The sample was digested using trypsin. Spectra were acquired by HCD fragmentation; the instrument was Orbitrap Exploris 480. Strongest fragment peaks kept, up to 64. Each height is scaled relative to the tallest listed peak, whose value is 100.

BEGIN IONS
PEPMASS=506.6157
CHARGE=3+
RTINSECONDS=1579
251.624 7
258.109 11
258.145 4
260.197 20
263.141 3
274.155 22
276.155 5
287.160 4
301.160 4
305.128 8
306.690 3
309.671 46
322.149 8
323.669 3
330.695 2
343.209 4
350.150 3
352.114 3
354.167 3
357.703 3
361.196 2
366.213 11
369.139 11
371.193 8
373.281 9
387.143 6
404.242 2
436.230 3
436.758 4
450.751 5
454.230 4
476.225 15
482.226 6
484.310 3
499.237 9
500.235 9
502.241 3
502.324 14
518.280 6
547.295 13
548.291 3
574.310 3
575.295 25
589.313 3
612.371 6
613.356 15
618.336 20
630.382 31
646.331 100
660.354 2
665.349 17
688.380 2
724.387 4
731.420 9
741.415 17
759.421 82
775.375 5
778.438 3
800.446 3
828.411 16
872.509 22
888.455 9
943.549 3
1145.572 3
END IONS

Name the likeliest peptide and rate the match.
GFRDVALEQEILK (prob. 99%)

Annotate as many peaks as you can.
y2+ at 260.20 | y3+ at 373.28 | y4+ at 502.32 | y5+ at 630.38 | y7+ at 872.51 | y7++ at 436.76 | y8+ at 943.55 | b3+ at 361.20 | b4+ at 476.23 | b5+ at 575.30 | b6+ at 646.33 | b6++ at 323.67 | b7+ at 759.42 | b8+ at 888.46 | y4-H2O+ at 484.31 | y5-H2O+ at 612.37 | y5-NH3+ at 613.36 | y5-H2O++ at 306.69 | a5+ at 547.30 | a6+ at 618.34 | a7+ at 731.42 | internal-EQ at 258.11 | internal-LEQ at 371.19 | internal-LEQE at 500.24

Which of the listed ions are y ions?
y2, y3, y4, y5, y7 and y8.

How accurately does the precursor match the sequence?
Referenced to the computed m/z of 506.6156, the error is +0.2 ppm.